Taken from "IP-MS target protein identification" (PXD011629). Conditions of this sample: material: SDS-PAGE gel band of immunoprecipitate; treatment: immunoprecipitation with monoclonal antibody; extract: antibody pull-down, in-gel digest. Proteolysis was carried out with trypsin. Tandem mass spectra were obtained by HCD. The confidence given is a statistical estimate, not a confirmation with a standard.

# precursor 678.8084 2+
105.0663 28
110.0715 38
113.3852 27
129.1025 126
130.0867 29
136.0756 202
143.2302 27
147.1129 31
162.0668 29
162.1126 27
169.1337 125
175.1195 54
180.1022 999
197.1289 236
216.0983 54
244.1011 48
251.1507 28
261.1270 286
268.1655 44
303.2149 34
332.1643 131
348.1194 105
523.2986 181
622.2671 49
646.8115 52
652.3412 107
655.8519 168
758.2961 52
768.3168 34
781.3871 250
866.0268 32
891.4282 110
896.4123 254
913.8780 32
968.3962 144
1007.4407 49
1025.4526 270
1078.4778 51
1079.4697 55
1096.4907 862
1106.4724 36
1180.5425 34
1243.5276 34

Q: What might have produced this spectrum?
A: LM[Oxidation]AEDEEGYRK
Reliability: 99%

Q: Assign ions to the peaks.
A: 1096.4907 y9, 261.1270 b2, 1025.4526 y8, 896.4123 y7, 781.3871 y6, 197.1289 b2-CH4SO, 136.0756 Imm-Y, 523.2986 y4, 332.1643 b3, 129.1025 y1-H2O, 652.3412 y5, 1079.4697 y9-NH3, 646.8115 p-CH4SO++, 1078.4778 y9-H2O, 622.2671 y10++, 1007.4407 y8-H2O, 268.1655 b3-CH4SO, 303.2149 y2, 1243.5276 y10, 147.1129 y1, 130.0867 y1-NH3

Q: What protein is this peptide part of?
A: SWI/SNF-related matrix-associated actin-dependent regulator of chromatin subfamily A member 2 (SMARCA2, P51531, Homo sapiens), residues 506 to 516; the same sequence is also encoded elsewhere (other genes: 4).

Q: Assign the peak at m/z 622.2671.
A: Peak m/z 622.2671 -> y10++: the last 10 residues (MAEDEEGYRK), charge 2+.

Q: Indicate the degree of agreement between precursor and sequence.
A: The theoretical m/z is 678.8086, which gives an error of -0.4 ppm.